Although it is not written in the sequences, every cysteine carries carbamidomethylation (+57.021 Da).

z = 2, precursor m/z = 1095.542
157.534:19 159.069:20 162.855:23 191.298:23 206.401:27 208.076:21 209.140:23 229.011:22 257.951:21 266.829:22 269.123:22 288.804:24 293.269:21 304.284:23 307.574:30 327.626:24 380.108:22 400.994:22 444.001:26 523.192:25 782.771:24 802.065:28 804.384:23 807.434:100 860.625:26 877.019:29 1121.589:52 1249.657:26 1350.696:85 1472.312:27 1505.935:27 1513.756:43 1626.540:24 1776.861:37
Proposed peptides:
* GTQKDFYTQSNIPTASYLR, probability 90%
Chemical formula: C97H148N26O32
Calculated mass: 2189.0753 Da
Intensity explained: 33%
Cleavages seen: 5 of 18
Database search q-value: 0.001
From protein: N5-carboxyaminoimidazole ribonucleotide synthase (purK, A5FMW2)
Location: 108-126
Precursor neutral mass: 2189.069 Da
Stretches of unproven order: G1-F6, S10-I12, P13-R19
Identified fragments: 807.434 y7, 1121.589 y10 +SNI, 1249.657 y11 +Q, 1350.696 y12 +T, 1513.756 y13 +Y, 269.123 b3-H2O

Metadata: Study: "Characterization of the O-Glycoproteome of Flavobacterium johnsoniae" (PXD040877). Material from Flavobacterium johnsoniae UW101 was analysed. Experimental condition: strain: UW101; extract: SDS-PAGE gel bands, trypsin digest. Digestion of the proteins employed trypsin. What were the spectra measured on? Orbitrap Fusion Lumos.